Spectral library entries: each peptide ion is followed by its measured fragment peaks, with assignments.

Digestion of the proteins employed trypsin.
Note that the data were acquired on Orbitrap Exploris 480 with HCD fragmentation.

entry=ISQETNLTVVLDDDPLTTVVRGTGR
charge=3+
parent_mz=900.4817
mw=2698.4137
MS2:
101.07 : 239 "Q immonium"
110.07 : 389
129.10 : 729
130.09 : 161
136.08 : 349
172.07 : 149
173.13 : 189 "a2"
175.12 : 213 "y1"
201.13 : 160 "b2"
411.84 : 157
578.84 : 901 "y11^2"
636.37 : 256 "y12^2"
693.88 : 447 "y13^2"
807.93 : 290 "y15^2"
857.46 : 630 "y16^2"
872.15 : 167
872.47 : 176
875.91 : 281
891.91 : 190
906.99 : 308 "y17^2"
907.50 : 382
957.53 : 999 "y18^2"
1007.87 : 215
1014.07 : 261 "y19^2"
1062.22 : 283
1071.58 : 464
1072.10 : 245
1120.57 : 197
1121.61 : 292 "y21^2"
1122.60 : 336
1186.13 : 286 "y22^2"
1187.65 : 192
1289.63 : 209
1294.18 : 207
1525.66 : 190
END
P(correct): 0.99

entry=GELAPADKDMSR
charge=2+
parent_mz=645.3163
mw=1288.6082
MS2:
102.06 : 39 "E immonium"
110.07 : 61
120.08 : 267
129.10 : 237
143.12 : 76
175.12 : 77 "y1"
187.07 : 189 "b2"
200.14 : 157
207.11 : 55
228.14 : 71
235.15 : 65
272.16 : 67 "a3"
300.16 : 409 "b3"
371.19 : 79 "b4"
393.19 : 61 "y3"
406.18 : 49
434.18 : 86
460.22 : 652 "y8^2"
495.74 : 195 "y9^2"
505.22 : 56
552.28 : 67 "y10^2"
573.27 : 40
576.25 : 43
627.32 : 42
636.33 : 213
637.32 : 59
656.42 : 61
689.34 : 103
714.43 : 81
751.34 : 72 "y6"
785.47 : 138
822.37 : 78 "y7"
856.50 : 84
919.43 : 999 "y8"
932.43 : 62
990.47 : 153 "y9"
991.46 : 84
1027.58 : 76
1061.47 : 47
1062.48 : 53
END
P(correct): 0.99

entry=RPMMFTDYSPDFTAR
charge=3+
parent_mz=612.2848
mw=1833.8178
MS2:
110.07 : 88
120.08 : 230 "F immonium"
129.10 : 175
136.08 : 632 "Y immonium"
143.12 : 73
147.11 : 71
173.13 : 82
175.12 : 109 "y1"
213.09 : 73 "int PD"
233.13 : 73
243.14 : 73
246.16 : 77 "y2"
251.10 : 77 "int YS"
353.68 : 614 "y6^2"
405.24 : 87
486.25 : 68
494.27 : 357 "y4"
516.25 : 147 "b4"
565.25 : 73 "b9^2"
586.37 : 104
609.30 : 316 "y5"
663.32 : 150 "b5"
668.38 : 87
696.38 : 272
706.36 : 999 "y6"
714.43 : 164
764.36 : 73 "b6"
781.47 : 74
785.48 : 225
793.39 : 271 "y7"
809.47 : 292
879.39 : 836 "b7"
894.47 : 98
914.51 : 195
956.46 : 91 "y8"
1027.60 : 115
1042.46 : 153 "b8"
1101.50 : 68
1129.48 : 127 "b9"
1168.66 : 81
END
P(correct): 0.99